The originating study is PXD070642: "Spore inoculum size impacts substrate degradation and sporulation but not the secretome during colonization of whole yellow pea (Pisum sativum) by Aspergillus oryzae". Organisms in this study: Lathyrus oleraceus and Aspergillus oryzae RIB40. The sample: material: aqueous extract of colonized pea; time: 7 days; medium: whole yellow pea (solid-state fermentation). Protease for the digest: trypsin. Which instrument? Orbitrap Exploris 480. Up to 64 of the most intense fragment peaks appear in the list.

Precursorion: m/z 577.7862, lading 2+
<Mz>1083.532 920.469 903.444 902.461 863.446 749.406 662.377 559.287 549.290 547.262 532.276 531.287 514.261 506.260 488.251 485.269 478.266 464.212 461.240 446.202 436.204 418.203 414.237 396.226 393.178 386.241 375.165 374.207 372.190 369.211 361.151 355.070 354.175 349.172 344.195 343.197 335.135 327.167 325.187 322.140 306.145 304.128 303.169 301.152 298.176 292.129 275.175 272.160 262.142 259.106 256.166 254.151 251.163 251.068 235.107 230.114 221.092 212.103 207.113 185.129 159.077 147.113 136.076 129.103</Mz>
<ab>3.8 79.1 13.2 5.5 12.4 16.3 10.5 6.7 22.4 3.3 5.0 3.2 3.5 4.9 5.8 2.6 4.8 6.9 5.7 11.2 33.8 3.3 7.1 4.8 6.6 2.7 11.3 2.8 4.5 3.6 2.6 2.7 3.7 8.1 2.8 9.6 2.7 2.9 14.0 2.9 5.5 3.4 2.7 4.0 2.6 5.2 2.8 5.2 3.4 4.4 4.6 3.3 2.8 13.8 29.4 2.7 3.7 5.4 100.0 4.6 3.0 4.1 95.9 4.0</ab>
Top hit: AYGNSLISSDK
Match probability: 0.99
Alternatives: none found
Modifications: none; Chemical formula: C49H79N13O19; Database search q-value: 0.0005; Species: Aspergillus oryzae; Measured neutral mass: 1153.558 Da
Identified fragments:
- 207.11: a2
- 136.08: imm(Y)
- 920.47: y9
- 436.20: y4
- 235.11: b2
- 549.29: y5
- 749.41: y7
- 903.44: y9-NH3
- 863.45: y8
- 662.38: y6
- 349.17: y3
- 902.46: y9-H2O
- 292.13: b3
- 372.19: int GNSL
- 259.11: int GNS
- 147.11: y1
- 129.10: y1-H2O
- 1083.53: y10
- 221.09: int YG
- 262.14: y2
- 335.14: int YGN